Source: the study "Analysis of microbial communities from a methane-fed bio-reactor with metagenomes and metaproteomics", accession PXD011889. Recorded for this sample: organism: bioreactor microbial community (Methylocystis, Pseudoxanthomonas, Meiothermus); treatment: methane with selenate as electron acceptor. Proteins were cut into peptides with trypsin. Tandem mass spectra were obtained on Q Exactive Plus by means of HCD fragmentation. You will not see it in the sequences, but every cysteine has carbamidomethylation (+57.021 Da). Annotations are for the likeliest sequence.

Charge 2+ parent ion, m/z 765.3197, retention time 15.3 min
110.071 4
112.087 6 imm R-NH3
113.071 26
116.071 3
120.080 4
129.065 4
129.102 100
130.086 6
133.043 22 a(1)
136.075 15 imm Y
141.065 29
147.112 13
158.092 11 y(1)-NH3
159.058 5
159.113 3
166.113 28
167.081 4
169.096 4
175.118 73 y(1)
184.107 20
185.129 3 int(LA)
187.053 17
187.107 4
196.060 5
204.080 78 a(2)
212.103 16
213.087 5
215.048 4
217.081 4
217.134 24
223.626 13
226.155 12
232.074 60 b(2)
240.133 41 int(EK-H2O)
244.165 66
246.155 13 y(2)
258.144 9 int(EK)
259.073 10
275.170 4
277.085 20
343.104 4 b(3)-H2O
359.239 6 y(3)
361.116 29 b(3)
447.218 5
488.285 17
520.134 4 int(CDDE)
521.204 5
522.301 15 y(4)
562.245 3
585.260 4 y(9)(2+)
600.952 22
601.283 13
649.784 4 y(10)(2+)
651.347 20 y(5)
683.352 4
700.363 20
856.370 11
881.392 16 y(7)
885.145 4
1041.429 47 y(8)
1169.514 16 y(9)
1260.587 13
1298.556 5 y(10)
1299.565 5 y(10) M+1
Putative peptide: CAEKCDDEYLAR
Confidence: 99%
Modified residues: only the fixed ones
Chemical formula: C61H96N18O24S2
Monoisotopic mass: 1528.6286 Da
Error: -2.5 ppm
Intensity explained: 47%
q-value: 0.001
Protein: Uncharacterized protein (EHO51_14780, A0A3G8M7M2)